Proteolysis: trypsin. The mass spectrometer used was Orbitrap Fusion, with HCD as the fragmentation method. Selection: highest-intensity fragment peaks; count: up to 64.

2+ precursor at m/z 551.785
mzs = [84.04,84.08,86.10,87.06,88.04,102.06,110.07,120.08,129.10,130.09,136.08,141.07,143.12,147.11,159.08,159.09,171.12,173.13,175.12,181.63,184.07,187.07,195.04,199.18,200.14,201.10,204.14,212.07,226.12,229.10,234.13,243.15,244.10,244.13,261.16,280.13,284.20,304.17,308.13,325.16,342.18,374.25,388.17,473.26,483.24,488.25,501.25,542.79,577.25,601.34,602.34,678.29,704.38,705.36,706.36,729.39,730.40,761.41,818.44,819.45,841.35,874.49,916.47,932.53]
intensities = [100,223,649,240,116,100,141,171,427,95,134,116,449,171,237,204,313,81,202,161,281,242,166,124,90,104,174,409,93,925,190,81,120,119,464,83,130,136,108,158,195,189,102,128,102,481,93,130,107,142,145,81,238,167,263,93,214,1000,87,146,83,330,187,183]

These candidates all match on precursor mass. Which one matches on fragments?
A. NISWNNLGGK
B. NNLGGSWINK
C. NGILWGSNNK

(B)

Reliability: 0.99
Interpreted peaks:
761.41: y7
229.10: b2
86.10: L/I immonium
261.16: y2
143.12: internal-LG-CO
129.10: y1-H2O
212.07: b2-NH3
874.49: y8
171.12: internal-LG
87.06: a1
704.38: y6
84.08: K-NH3 immonium
159.09: W immonium
342.18: b3
374.25: y3
147.11: y1
325.16: b3-NH3
542.79: precursor-H2O^2
244.13: y2-NH3
201.10: a2
388.17: internal-GGSW
130.09: y1-NH3
243.15: y2-H2O